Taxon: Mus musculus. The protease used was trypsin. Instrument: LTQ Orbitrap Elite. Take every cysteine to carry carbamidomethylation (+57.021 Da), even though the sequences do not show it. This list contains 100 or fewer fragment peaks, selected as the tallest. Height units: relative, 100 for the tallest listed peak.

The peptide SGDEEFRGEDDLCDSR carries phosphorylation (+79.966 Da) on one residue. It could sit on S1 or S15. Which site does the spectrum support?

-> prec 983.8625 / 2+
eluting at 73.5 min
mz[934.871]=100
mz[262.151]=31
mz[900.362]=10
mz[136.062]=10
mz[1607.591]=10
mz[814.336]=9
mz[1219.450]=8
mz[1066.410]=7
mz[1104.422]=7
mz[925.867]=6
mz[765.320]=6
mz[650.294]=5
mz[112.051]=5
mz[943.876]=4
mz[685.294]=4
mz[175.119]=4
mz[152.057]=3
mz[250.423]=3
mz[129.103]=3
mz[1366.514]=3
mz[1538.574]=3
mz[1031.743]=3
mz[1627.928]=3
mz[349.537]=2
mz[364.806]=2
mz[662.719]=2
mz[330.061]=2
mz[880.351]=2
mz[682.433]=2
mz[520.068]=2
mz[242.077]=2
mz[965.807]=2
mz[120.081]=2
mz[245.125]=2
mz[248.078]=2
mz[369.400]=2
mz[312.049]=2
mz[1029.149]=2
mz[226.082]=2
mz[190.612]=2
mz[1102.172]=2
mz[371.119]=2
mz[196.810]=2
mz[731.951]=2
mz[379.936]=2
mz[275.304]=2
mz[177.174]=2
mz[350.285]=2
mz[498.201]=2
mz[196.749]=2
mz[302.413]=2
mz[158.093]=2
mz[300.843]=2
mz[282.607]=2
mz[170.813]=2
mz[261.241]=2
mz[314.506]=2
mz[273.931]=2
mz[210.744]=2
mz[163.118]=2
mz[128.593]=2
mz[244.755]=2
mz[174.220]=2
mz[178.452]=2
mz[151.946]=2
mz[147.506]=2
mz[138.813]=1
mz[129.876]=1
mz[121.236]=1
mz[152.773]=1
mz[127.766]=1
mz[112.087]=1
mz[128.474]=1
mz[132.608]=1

Answer: S1 (S(ph)GDEEFRGEDDLCDSR). It is S1, and not S15, that fits y2 at 262.151, y13(2+) at 814.336 and y15(2+) at 900.362.

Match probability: 99%
Fragment annotation: 112.087 [R-NH3 immonium]; 120.081 [F immonium]; 158.093 [y1-NH3]; 175.119 [y1]; 242.077 [b3-H3PO4]; 245.125 [y2-NH3]; 262.151 [y2]; 371.119 [b4-H3PO4]; 650.294 [y5]; 685.294 [y11(2+)]; 765.320 [y6]; 814.336 [y13(2+)]; 880.351 [y7]; 900.362 [y15(2+)]; 934.871 [precursor-H3PO4(2+)]; 1066.410 [y9]; 1104.422 [b10-H3PO4]; 1219.450 [b11-H3PO4]; 1607.591 [b14-H3PO4]